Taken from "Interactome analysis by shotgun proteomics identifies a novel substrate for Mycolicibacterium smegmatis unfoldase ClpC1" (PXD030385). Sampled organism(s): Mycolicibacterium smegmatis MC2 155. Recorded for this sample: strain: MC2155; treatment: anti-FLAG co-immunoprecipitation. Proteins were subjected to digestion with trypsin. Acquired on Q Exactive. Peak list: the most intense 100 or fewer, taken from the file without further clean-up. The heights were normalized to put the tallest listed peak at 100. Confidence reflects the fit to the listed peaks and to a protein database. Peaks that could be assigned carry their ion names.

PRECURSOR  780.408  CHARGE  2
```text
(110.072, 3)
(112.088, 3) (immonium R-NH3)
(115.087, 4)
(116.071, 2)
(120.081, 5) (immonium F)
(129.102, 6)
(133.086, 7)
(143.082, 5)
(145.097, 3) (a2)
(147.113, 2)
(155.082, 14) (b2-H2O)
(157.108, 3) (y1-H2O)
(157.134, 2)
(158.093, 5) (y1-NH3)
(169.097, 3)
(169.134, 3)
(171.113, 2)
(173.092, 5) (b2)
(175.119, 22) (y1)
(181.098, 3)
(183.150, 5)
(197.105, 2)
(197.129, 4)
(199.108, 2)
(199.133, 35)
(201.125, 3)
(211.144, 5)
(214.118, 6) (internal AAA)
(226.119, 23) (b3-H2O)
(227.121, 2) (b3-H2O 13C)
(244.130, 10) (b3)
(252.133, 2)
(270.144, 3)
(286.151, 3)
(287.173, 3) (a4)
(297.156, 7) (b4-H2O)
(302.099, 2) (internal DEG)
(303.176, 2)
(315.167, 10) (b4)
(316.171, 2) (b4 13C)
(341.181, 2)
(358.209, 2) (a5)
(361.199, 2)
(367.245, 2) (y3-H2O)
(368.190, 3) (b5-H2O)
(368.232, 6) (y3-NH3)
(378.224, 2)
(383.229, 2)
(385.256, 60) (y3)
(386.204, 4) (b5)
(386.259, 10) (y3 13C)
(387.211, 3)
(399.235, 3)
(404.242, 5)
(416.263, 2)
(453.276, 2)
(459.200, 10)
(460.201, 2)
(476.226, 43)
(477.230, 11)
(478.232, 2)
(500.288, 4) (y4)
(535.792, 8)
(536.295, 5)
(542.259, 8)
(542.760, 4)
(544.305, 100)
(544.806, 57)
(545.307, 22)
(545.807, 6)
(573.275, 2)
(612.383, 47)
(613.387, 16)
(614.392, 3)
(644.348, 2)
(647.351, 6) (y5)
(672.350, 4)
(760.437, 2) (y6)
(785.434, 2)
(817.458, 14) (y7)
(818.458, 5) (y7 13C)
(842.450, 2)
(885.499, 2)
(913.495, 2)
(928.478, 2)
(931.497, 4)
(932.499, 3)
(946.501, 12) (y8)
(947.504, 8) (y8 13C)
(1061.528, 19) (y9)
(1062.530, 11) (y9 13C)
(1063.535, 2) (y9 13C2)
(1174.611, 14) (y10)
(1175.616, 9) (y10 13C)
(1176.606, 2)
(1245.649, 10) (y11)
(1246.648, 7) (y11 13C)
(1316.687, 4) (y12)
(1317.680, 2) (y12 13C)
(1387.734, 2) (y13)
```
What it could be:
1. ATAAALDEGLFDPLR | very strong
PTMs: none
Calculated mass: 1558.7991 Da
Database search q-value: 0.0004